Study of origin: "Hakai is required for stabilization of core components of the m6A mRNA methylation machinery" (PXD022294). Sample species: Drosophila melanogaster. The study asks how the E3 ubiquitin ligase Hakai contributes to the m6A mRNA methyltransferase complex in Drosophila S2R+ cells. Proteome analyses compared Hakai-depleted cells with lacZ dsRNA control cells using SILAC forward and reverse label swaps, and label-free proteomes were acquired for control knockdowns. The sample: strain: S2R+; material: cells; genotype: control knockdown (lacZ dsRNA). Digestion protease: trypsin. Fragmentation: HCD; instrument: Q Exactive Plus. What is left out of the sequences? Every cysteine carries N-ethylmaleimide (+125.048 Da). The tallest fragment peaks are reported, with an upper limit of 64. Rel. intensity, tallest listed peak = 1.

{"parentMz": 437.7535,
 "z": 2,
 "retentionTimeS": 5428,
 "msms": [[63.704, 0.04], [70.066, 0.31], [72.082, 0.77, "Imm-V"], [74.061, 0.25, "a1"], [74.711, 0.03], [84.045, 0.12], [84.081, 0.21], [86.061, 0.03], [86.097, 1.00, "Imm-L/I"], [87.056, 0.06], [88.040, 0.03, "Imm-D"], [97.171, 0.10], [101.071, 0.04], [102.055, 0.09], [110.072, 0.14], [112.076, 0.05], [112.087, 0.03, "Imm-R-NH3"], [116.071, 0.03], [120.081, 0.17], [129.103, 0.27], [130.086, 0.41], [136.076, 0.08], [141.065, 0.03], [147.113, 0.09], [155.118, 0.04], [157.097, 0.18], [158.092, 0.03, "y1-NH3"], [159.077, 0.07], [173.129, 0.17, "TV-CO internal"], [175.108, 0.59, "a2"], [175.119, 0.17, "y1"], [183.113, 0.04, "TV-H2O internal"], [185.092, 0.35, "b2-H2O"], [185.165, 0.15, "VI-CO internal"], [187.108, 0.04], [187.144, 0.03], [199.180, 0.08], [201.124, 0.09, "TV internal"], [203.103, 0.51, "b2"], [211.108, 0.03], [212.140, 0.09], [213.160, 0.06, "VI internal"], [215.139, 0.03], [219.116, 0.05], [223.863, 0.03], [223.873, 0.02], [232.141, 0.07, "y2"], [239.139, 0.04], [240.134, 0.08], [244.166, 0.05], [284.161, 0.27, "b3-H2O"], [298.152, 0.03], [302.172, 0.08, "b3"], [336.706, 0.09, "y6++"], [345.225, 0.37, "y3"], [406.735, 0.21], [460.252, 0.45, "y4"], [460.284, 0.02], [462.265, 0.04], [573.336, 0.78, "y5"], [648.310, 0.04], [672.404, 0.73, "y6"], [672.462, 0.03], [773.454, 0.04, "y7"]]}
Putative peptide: TTVIDLGR
Certainty: 0.99
Runners-up: nothing close
PTMs: none | Error: +0.5 ppm | Explained intensity: 67% | Backbone bonds with an ion: 7 of 7